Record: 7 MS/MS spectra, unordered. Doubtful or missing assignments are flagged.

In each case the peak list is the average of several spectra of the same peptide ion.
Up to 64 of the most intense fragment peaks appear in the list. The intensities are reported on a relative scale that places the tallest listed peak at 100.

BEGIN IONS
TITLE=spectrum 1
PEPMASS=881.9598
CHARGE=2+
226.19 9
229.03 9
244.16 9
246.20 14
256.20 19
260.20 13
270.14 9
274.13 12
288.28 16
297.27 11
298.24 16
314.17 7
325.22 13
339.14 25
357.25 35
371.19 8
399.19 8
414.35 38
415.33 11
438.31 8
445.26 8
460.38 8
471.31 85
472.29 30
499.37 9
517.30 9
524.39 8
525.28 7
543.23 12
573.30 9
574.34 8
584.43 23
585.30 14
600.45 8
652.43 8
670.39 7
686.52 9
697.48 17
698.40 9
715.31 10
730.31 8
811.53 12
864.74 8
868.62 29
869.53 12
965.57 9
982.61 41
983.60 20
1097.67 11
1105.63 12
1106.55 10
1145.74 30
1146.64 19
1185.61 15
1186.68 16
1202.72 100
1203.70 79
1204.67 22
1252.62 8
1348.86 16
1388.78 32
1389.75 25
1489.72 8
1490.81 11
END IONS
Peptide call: TATTWGYNGNLLGPAVK
Confidence: very high
Calculated monoisotopic mass: 1761.9050 Da; Cleavages seen: 11 of 16
Peak assignments: 246.20 y2 or a3; 256.20 b3-18; 274.13 b3; 357.25 b4-18; 414.35 y4; 415.33 y4 isotope; 471.31 y5; 472.29 y5 isotope; 543.23 b5-18; 573.30 y11^2; 584.43 y6; 600.45 b6-18; 697.48 y7; 698.40 y7 isotope; 811.53 y8; 868.62 y9; 869.53 y9 isotope; 965.57 y10-17; 982.61 y10; 983.60 y10 isotope; 1145.74 y11; 1146.64 y11 isotope; 1202.72 y12; 1203.70 y12 isotope; 1388.78 y13; 1389.75 y13 isotope

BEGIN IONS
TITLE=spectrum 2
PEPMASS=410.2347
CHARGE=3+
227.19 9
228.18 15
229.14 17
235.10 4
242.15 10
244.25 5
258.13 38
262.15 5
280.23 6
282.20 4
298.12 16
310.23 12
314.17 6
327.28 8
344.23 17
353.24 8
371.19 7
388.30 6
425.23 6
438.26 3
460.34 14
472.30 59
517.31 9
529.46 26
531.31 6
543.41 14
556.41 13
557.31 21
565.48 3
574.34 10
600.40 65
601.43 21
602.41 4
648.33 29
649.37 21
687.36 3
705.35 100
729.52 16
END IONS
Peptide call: SVALEEGAILAR
Confidence: very high
Calculated monoisotopic mass: 1227.6823 Da; Cleavages seen: 6 of 11
Peak assignments: 228.18 y2-18; 229.14 y2-17; 258.13 b3; 353.24 b4-18; 371.19 b4; 472.30 y4; 543.41 y5; 600.40 y6; 601.43 y6 isotope; 729.52 y7

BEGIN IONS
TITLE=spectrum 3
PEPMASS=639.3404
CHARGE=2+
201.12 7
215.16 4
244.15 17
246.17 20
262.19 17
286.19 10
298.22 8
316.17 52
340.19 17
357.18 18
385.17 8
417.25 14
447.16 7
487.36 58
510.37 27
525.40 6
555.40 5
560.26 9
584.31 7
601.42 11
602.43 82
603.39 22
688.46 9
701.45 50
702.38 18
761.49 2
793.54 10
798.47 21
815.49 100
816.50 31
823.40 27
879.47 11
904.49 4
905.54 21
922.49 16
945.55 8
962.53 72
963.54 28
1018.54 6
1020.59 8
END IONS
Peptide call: SDLFNVN[Deamidated]AGIVK
Confidence: very high
Calculated monoisotopic mass: 1276.6663 Da; Cleavages seen: 6 of 11
Peak assignments: 246.17 y2; 298.22 b3-18; 316.17 b3; 487.36 y5; 560.26 b5-17; 584.31 y6-18; 602.43 y6; 603.39 y6 isotope; 701.45 y7; 702.38 y7 isotope; 798.47 y8-17; 815.49 y8; 816.50 y8 isotope; 945.55 y9-17; 962.53 y9; 963.54 y9 isotope

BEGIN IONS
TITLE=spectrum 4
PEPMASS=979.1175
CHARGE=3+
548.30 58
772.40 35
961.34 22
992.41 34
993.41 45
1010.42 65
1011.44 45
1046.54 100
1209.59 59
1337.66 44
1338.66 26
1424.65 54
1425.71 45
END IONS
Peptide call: YTDNASETQPLGYASGAYAWQLTDNAK
Confidence: low
Peak assignments: 548.30 y5; 772.40 y7-17; 992.41 b9-18; 993.41 b9-17; 1010.42 b9; 1011.44 b9 isotope; 1046.54 y9; 1209.59 y10; 1337.66 y12; 1338.66 y12 isotope; 1424.65 y13; 1425.71 y13 isotope

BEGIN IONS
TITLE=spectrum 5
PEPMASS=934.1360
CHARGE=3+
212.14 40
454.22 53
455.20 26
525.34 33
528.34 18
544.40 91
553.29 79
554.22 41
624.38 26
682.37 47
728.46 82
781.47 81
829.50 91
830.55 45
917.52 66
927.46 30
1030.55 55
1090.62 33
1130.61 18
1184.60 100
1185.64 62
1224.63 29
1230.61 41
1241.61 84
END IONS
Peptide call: VPLENVEYVADLGC[Carbamidomethyl]GPGNSTALLQQR
Confidence: high
Calculated monoisotopic mass: 2799.3861 Da; Cleavages seen: 8 of 25
Peak assignments: 525.34 a5; 544.40 y4; 553.29 b5; 624.38 a6; 728.46 y6; 781.47 b7; 829.50 y7; 830.55 y7 isotope; 1030.55 y9; 1184.60 y11; 1224.63 y12-17; 1241.61 y12

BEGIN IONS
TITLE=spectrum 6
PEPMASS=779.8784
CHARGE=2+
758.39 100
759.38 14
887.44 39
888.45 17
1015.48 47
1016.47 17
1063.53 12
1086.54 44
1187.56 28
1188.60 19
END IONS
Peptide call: [Acetyl]-TDLTAQEPAWQTR
Confidence: high
Calculated monoisotopic mass: 1557.7423 Da; Cleavages seen: 5 of 12
Peak assignments: 758.39 y6; 759.38 y6 isotope; 887.44 y7; 888.45 y7 isotope; 1015.48 y8; 1016.47 y8 isotope; 1086.54 y9; 1187.56 y10; 1188.60 y10 isotope

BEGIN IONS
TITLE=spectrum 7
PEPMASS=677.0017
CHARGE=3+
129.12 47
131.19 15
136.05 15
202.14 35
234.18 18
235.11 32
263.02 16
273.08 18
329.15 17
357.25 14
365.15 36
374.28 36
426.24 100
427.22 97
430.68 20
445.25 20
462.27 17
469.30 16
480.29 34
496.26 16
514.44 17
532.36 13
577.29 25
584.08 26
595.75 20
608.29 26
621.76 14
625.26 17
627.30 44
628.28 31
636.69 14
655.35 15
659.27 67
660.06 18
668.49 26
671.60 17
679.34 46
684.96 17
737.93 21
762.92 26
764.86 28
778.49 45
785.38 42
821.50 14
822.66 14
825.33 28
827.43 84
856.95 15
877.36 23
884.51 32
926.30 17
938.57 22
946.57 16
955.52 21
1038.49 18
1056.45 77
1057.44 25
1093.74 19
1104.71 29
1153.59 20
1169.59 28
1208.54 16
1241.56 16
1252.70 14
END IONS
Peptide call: SNATSASLQLTQSIFDMSK
Confidence: very high
Calculated monoisotopic mass: 2027.9834 Da; Cleavages seen: 13 of 18
Peak assignments: 129.12 y1-18; 202.14 b2; 234.18 y2; 273.08 b3; 357.25 b4-17; 365.15 y3; 374.28 b4; 430.68 b9^2; 462.27 y4-18; 480.29 y4; 532.36 b6; 627.30 y5; 785.38 y14^2; 827.43 y7; 955.52 y8; 1038.49 y9-18; 1056.45 y9; 1057.44 y9 isotope; 1169.59 y10

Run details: The sample analysed here came from Escherichia coli. For these spectra the fragmentation method was HCD. Fragments were measured at unit resolution, so match them within 0.5 m/z.